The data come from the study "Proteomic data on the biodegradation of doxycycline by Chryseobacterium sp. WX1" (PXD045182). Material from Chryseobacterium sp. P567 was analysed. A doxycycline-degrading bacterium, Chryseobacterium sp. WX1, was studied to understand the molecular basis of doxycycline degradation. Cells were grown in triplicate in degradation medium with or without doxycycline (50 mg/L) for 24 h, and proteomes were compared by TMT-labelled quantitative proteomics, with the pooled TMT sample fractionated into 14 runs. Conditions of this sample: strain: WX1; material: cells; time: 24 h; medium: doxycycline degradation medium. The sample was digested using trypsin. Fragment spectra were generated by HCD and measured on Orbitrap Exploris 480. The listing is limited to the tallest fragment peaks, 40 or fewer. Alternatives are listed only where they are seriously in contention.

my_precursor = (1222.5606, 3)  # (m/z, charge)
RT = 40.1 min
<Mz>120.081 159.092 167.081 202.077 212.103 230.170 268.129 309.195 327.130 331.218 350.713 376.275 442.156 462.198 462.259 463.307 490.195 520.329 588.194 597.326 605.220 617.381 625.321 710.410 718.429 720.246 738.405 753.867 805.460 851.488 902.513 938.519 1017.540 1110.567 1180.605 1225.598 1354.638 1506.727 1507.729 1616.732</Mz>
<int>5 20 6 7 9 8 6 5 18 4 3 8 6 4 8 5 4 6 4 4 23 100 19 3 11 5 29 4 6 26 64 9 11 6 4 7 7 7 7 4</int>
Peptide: [TMT6plex]-TMYIISGDDEFDGGGWADPNDYDPSTPGSK[TMT6plex] (confident)
PTMs: a TMT 6/10/11-plex tag on the N-terminus and a TMT 6/10/11-plex tag on K30; Backbone bonds with an ion: 20 of 29; Measured neutral mass: 3664.660 Da; Order not shown by the fragments: G7-D8, F11-D12, G13-D18, P19-D21
Peak labels: y1 376.275, y2 463.307, y3 520.329, y4 617.381, y4++ 309.195, y5 718.429, y6 805.460, y7 902.513, y8 1017.540, y9 1180.605, y12 1506.727, y12++ 753.867, b1 331.218, b2 462.259, b3 625.321, b4 738.405, b5 851.488, b6 938.519, b8 1110.567, b9 1225.598, b10 1354.638, b12 1616.732, y5-H2O++ 350.713, a3 597.326, a4 710.410, internal PN 212.103, internal DPN 327.130, internal DPND 442.156, internal PNDY 490.195, internal PNDYD 605.220, imm. F 120.081, imm. W 159.092, whole tag 230.170, y12 13C 1507.729